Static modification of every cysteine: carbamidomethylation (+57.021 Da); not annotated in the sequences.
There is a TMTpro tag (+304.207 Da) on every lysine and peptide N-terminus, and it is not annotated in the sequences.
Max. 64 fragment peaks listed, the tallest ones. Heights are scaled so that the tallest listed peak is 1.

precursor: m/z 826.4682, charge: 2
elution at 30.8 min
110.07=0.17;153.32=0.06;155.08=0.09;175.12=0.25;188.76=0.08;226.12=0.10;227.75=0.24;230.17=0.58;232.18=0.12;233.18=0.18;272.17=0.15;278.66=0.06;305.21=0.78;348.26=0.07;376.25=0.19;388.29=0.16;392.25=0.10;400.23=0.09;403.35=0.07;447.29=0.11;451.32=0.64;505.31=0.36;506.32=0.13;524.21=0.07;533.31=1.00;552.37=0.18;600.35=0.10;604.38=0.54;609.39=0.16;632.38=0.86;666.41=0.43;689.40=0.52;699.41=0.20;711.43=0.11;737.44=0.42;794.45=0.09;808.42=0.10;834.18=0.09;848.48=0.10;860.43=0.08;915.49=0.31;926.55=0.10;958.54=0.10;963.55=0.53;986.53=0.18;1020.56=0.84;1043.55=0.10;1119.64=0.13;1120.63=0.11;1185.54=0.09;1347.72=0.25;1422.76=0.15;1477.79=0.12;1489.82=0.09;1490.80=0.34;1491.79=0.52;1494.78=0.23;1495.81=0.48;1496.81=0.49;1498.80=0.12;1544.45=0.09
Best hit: PMVGPEAGGTK
Match probability: 0.99
Other possibilities: nothing close
PTMs: only the fixed ones
Elemental formula: C60[13C]14H124N14[15N]4O21S
Calculated monoisotopic mass: 1650.9260 Da
Intensity explained: 54%
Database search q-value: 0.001
Protein: STE20-like serine/threonine-protein kinase (SLK, Q9H2G2)
Protein positions: 588-598
Protein's organism: Homo sapiens
Neutral mass: 1650.922 Da
Peak annotations:
* 155.08 = internal GP
* 305.21 = cleaved tag
* 451.32 = y1
* 505.31 = a2
* 533.31 = b2
* 552.37 = y2
* 604.38 = a3
* 609.39 = y3
* 632.38 = b3
* 666.41 = y4
* 689.40 = b4
* 737.44 = y5
* 848.48 = y6-H2O
* 915.49 = b6
* 958.54 = a7
* 963.55 = y7
* 986.53 = b7
* 1020.56 = y8
* 1043.55 = b8
* 1119.64 = y9

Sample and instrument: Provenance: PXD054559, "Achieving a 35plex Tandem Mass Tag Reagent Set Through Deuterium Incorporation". This one is from Homo sapiens. Recorded for this sample: material: cells. The sample was digested using trypsin. Frag. method: HCD.